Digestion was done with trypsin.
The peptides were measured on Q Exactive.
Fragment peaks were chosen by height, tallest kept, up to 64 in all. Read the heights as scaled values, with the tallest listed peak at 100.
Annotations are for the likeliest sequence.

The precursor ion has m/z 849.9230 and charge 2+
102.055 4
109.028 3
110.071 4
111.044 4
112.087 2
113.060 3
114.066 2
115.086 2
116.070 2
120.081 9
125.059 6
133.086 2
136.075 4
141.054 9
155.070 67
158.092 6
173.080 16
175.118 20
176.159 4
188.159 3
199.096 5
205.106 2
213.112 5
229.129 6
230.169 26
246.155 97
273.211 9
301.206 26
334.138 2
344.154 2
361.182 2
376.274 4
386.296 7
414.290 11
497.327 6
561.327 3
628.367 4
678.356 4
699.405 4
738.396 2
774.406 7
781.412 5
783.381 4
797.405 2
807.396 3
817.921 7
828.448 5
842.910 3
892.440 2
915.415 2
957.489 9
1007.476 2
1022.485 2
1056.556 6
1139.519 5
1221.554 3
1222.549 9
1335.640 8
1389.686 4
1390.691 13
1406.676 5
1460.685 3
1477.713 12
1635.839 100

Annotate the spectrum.
y1 (175.118); y2 (246.155); y3 (361.182); y6 (678.356); y7 (807.396); y9 (1007.476); b1 (301.206); b2 (414.290); b3 (561.327); b6 (892.440); y1-NH3 (158.092); y2-NH3 (229.129); y3-NH3 (344.154); y11-CH4SO (1221.554); b3-CH4SO (497.327); b4-CH4SO (628.367); b5-CH4SO (699.405); b6-CH4SO (828.448); b7-CH4SO (957.489); b8-CH4SO (1056.556); b11-CH4SO (1389.686); a1 (273.211); a2 (386.296); prec-CH4SO²⁺ (817.921); internal FAD (334.138); immonium E (102.055); immonium R-NH3 (112.087); immonium F (120.081); cleaved tag (230.169)

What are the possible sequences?
(+229.16)-ALM(+15.99)MAEEVFADAR
Match probability: 90%
Could also be: (+229.16)-ALMM(+15.99)AEEVFADAR (5%)

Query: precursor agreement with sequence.
Calc. m/z 849.9233, error -0.3 ppm.